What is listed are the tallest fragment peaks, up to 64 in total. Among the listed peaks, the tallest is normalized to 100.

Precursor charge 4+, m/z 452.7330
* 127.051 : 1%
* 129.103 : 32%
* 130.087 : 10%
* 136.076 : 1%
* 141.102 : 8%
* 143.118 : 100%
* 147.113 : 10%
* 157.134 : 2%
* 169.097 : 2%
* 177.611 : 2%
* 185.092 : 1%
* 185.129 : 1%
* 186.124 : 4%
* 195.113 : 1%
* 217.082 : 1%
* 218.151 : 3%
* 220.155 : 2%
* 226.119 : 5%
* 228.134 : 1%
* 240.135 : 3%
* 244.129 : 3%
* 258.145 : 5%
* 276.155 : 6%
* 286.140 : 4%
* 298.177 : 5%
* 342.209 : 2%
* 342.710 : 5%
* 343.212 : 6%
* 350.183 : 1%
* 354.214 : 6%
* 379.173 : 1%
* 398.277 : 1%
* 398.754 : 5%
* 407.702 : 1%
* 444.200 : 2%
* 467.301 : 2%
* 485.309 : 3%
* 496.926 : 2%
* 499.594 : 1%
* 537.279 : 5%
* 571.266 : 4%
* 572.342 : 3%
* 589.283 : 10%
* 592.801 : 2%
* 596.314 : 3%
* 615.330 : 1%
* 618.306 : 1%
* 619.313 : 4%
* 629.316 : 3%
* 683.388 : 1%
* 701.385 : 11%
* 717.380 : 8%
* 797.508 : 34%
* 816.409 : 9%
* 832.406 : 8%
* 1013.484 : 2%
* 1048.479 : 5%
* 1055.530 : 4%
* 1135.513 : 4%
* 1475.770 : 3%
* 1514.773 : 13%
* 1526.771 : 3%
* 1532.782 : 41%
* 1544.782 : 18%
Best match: [Carbamidomethyl]-KVIDQQNGLYRC[Carbamidomethyl]EK
Confidence: unlikely
Lower-ranked matches: none
Observed mass: 1806.903 Da
Assigned peaks: y1-H2O = 129.103, y1-NH3 = 130.087, imm Y = 136.076, y1 = 147.113, b1 = 186.124, y2-H2O = 258.145, y2 = 276.155, b3 = 398.277, b12-H2O = 1514.773, b12 = 1532.782

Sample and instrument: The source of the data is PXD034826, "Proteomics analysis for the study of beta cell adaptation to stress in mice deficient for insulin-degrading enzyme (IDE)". The biological source of the sample is Mus musculus. Sample details: strain: NOD; material: pancreatic islets. Protease for the digest: trypsin. Measurements were performed with timsTOF as the instrument. Multiply charged fragments may be listed at their singly charged m/z, since the data were charge-deconvoluted.